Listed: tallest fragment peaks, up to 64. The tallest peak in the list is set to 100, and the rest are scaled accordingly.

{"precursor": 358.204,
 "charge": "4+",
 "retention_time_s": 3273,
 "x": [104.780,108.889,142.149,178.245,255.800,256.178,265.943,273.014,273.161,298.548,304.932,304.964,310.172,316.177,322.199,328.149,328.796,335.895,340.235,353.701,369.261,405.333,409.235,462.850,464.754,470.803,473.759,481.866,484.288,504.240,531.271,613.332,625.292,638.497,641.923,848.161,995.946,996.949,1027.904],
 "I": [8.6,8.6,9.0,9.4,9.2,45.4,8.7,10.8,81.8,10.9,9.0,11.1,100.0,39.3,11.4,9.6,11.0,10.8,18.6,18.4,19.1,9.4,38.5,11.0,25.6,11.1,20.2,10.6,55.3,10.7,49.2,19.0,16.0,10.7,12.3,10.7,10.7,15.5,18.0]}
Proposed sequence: RVIDEAKKWER, 90%
Modifications: none
Chemical formula: C63H104N20O18
Calculated monoisotopic mass: 1428.7837 Da
Matched intensity: 50%
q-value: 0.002
Taxon: Homo sapiens
Neutral mass: 1428.787 Da
Order not fixed by the main ion series: R1-V2, A6-R11
Fragment matches: 256.178 is b2, 273.161 is y6+++, 316.177 is y7+++, 353.701 is parent-H2O++++, 369.261 is b3, 409.235 is y6++, 464.754 is y7-H2O++, 473.759 is y7++, 484.288 is b4, 531.271 is y8++, 613.332 is b5

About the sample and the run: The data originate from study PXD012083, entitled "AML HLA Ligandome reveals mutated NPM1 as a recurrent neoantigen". Species sampled: Homo sapiens. Recorded for this sample: material: peripheral blood mononuclear cells; clinical group: acute myeloid leukemia; extract: HLA-bound peptides (immunoprecipitation). Note that the peptides were measured with no protease digestion. Peptides were fragmented with CID.